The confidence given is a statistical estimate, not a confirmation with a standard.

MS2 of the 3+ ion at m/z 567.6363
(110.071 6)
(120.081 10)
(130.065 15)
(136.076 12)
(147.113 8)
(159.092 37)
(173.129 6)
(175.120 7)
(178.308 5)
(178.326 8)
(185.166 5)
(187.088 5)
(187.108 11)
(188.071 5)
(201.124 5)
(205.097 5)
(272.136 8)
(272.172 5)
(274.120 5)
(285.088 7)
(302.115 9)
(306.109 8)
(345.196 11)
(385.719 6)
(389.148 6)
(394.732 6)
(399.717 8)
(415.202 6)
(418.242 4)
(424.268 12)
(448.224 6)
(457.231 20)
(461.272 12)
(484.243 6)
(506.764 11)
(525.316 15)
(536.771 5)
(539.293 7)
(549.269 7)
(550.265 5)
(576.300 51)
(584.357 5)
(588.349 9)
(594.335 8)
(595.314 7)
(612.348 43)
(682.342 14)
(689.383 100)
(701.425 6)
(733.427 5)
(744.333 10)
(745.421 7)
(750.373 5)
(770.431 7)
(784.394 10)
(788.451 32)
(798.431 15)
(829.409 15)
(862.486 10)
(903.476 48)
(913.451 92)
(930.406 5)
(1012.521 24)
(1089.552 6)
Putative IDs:
1) RPGLTSWDVLDNSLK: secure, 99%
Mods: none
Chemical formula: C75H121N21O24
Calculated monoisotopic mass: 1699.8893 Da
Explained intensity: 70%
Bonds covered: 9 of 14
Fragment ions:
147.113 → y1
159.092 → imm(W)
173.129 → internal SL-CO
201.124 → internal SL
274.120 → internal SW
302.115 → internal WD
345.196 → y6 2+
389.148 → internal SWD
394.732 → y7 2+
399.717 → b7 2+
424.268 → b4
448.224 → b8-H2O 2+
457.231 → b8 2+
461.272 → y4
506.764 → b9 2+
525.316 → b5
536.771 → y9-NH3 2+
576.300 → y5
594.335 → b6-H2O
595.314 → b6-NH3
612.348 → b6
689.383 → y6
770.431 → a7
788.451 → y7
798.431 → b7
903.476 → y8
913.451 → b8
1012.521 → b9
1089.552 → y9

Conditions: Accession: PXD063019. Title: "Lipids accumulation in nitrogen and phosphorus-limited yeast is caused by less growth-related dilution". Species listed for the study: Yarrowia lipolytica and Rhodotorula toruloides. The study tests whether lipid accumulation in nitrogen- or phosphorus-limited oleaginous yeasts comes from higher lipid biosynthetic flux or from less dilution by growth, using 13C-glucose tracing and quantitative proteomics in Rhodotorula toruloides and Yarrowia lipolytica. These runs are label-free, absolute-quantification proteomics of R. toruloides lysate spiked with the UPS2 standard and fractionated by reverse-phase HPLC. Experimental condition: strain: IFO0880; material: cells; method: label-free data-dependent acquisition, Orbitrap Fusion Lumos. Proteins were subjected to digestion with trypsin. Fragmentation type: HCD.